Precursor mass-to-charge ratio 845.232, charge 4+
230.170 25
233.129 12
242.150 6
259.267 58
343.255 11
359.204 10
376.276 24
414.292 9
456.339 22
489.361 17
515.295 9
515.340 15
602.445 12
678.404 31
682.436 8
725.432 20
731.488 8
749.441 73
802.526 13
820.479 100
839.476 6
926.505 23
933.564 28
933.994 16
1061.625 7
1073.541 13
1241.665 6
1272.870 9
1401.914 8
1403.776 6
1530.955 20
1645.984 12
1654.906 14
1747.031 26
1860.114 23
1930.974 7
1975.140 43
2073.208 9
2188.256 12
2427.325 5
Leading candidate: (+229.16)-AITYAALQENVDLTDEEK(+229.16)LAELLK(+229.16) (prob. 0.98)
Theoretical neutral mass: 3376.8950 Da | Explained intensity: 69% | Protein: Cytidylate kinase (cmk, P38493) | Organism: Bacillus subtilis | Precursor neutral mass: 3376.899 Da
Fragment ions: 376.28 y1, 489.36 y2, 602.45 y3, 731.49 y4, 802.53 y5, 1272.87 y7, 1401.91 y8, 1530.96 y9, 1645.98 y10, 1747.03 y11, 1860.11 y12, 1975.14 y13, 2188.26 y15, 414.29 b2, 515.34 b3, 678.40 b4, 749.44 b5, 820.48 b6, 933.56 b7, 1061.63 b8, 1403.78 b11, 2427.33 y17-H2O, 242.15 internal-LQ, 230.17 cleaved tag

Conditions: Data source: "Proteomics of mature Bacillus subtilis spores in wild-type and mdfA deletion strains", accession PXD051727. Material from Bacillus subtilis PY79 was analysed. Sample details: strain: PY79; material: mature spores; extract: high pH reversed-phase peptide fraction; fraction: 4. Cleaved with trypsin. What were the spectra measured on? Orbitrap Fusion.